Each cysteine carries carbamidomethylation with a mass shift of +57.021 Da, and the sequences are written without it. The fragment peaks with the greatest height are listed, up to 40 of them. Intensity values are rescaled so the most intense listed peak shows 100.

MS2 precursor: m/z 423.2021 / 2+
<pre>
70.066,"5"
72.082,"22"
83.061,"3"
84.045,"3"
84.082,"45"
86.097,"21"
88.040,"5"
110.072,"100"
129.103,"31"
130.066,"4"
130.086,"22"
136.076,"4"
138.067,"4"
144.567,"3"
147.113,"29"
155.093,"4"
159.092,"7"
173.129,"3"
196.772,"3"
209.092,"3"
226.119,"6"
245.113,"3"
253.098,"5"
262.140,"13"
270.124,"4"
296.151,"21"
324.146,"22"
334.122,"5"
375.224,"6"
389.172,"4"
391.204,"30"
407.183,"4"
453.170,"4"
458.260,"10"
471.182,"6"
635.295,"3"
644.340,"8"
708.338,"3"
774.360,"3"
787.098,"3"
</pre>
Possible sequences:
  KDEPNDK	0.85
Calculated mass: 844.3927 Da; Share of listed intensity explained: 34%; Bonds covered: 2 of 6; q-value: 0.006; Source protein: E3 ubiquitin-protein ligase HERC2 (herc2, A0A8C4H474); Residues: 67-73; Organism: Dicentrarchus labrax; Measured neutral mass: 844.390 Da; Stretches of unproven order: K1-N5
Annotated peaks: 70.066 Imm-P, 84.045 Imm-E-H2O, 84.082 Imm-K-NH3, 88.040 Imm-D, 129.103 y1-H2O+, 130.086 y1-NH3+, 147.113 y1+, 226.119 b2-H2O+, 245.113 y2-NH3+, 262.140 y2+

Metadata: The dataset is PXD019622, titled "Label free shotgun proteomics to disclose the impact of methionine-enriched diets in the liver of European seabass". The sample was prepared from Dicentrarchus labrax. Recorded for this sample: material: liver; time: 85 days of feeding. Proteolytic enzyme: trypsin. The experiment used Q Exactive as its mass spectrometer.